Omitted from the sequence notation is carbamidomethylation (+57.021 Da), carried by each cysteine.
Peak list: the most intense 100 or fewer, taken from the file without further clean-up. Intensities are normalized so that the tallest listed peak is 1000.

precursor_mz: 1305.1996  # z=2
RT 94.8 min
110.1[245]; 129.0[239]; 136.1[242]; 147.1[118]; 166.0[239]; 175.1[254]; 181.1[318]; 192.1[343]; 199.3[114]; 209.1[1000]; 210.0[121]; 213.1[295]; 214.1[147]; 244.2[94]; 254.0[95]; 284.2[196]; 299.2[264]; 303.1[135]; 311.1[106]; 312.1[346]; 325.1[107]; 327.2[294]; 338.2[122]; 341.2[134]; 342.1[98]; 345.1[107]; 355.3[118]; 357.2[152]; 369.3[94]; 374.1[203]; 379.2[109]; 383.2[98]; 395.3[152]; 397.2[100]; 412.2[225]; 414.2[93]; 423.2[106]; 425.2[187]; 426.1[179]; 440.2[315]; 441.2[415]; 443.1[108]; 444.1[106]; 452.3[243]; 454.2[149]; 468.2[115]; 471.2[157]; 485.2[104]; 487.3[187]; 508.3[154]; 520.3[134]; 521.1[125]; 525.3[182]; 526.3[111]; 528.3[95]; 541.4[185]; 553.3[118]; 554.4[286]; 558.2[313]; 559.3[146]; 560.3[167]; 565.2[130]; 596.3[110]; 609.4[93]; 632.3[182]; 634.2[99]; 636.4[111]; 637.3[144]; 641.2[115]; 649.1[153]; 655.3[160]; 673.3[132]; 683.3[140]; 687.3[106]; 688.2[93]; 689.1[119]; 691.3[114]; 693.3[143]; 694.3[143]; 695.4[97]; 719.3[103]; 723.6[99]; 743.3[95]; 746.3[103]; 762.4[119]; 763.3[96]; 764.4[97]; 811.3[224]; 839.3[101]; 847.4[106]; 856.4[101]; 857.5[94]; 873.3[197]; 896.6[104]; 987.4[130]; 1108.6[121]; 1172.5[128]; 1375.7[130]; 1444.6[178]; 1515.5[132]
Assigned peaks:
- 175.1: y1+ +R
- 303.1: y2+ +Q
- 374.1: y3+ +A
- 487.3: y4+ +L
- 558.2: y5+ +A
- 687.3: y6+ +E
- 873.3: y7+ +W
- 987.4: y8+ +N
- 1172.5: y10+ +NA
- 1444.6: y13+ +GTN
- 327.2: b4+
- 440.2: b5+ +L
- 553.3: b6+ +L
- 357.2: y3-NH3+
- 856.4: y7-NH3+
- 764.4: b8-NH3+
- 129.0: a2+
- 299.2: a4+
- 412.2: a5+
- 525.3: a6+
- 559.3: y5+ iso1
Plausible peptides:
1. GVGLLLNNTIVAGTNNANWEALAQR (confidence 0.99)
Formula: C113H185N35O36; Backbone bonds with an ion: 13 of 24; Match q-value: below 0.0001; Source protein: Uncharacterized protein (SPN3US_0227, G5DEX0); Precursor neutral mass: 2608.385 Da; Residues the ladder does not order: G1-L4, N7-A12, G13-N15, N16-A17

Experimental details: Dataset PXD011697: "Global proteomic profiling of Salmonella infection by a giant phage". Species sampled: Salmonella phage SPN3US. The sample: material: cells; medium: M9CA medium with glucose. Enzymatic digestion was performed using trypsin. Tandem mass spectra were obtained on Orbitrap Fusion Lumos. Fragments were measured at unit resolution, so match them within 0.5 m/z.